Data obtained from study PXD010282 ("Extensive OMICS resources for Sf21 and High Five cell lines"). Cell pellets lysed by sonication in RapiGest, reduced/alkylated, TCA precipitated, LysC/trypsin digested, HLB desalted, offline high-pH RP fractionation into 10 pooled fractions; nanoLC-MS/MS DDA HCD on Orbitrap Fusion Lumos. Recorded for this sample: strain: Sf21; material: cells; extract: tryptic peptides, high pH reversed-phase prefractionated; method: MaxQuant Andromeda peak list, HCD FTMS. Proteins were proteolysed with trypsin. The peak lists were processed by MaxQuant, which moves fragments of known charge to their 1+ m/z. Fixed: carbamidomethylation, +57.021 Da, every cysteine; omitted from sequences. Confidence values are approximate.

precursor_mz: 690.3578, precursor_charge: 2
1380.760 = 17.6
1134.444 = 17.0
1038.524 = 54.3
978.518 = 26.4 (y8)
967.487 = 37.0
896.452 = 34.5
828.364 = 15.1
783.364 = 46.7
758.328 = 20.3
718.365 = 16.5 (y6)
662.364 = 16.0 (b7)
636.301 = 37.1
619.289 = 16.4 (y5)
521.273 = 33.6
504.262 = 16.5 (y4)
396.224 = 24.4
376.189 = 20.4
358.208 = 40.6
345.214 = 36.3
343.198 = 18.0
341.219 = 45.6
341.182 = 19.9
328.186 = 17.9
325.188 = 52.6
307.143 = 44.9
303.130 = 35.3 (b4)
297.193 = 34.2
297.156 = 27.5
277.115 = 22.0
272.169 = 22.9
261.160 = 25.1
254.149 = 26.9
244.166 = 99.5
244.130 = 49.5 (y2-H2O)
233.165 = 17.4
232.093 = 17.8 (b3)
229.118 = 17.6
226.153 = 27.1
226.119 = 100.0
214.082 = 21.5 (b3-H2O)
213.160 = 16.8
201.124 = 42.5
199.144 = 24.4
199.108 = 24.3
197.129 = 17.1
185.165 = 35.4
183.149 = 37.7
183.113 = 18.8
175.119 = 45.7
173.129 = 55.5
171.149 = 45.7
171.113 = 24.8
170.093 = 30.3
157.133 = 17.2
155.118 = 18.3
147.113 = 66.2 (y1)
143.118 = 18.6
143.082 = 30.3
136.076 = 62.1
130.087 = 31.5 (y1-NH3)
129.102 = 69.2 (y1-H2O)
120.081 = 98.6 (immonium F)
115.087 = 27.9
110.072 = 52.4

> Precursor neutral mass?
(m/z − 1.00728) × 2 = 1378.701 Da.

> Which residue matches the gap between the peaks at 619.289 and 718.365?
The two peaks differ by 99.076; this matches valine (V), residue mass 99.068.

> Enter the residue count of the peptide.
Length: 13 residues.

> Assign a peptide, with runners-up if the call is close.
SSGAVFIVDIEDK
Chance of being right: 99%
Close rivals: nothing close

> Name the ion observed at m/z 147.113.
m/z 147.113 = y1; the last residue (K), charge 1+.

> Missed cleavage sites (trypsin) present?
Count: 0.